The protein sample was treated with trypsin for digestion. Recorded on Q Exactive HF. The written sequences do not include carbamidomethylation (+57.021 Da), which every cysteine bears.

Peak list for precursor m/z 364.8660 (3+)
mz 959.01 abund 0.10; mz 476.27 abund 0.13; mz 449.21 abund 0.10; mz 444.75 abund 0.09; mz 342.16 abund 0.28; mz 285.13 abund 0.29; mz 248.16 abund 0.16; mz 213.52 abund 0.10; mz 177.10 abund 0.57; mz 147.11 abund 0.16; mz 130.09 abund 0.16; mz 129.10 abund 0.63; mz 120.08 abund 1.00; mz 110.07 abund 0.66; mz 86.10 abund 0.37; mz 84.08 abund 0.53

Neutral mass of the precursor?
The value is 1091.576 Da, the product of (m/z − 1.00728) and 3.

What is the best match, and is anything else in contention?
- GFHFKDITK [0.99]

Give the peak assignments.
120.08: Imm-F, 110.07: Imm-H, 129.10: y1-H2O, 177.10: a2, 84.08: Imm-K-NH3, 86.10: Imm-L/I, 285.13: internal-FH, 342.16: b3, 248.16: y2, 130.09: y1-NH3, 147.11: y1, 476.27: y4, 444.75: y7^2

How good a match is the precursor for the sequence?
theoretical_mz=364.8661; error=-0.2 ppm.

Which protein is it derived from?
Xylose transport system permease protein XylH (MLI01_25330, A0A4Y4B780, Microbacterium maritypicum), residues 11 to 19 (other genes whose proteins hold it: 2).

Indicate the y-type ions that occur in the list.
y1, y2, y4 and y7.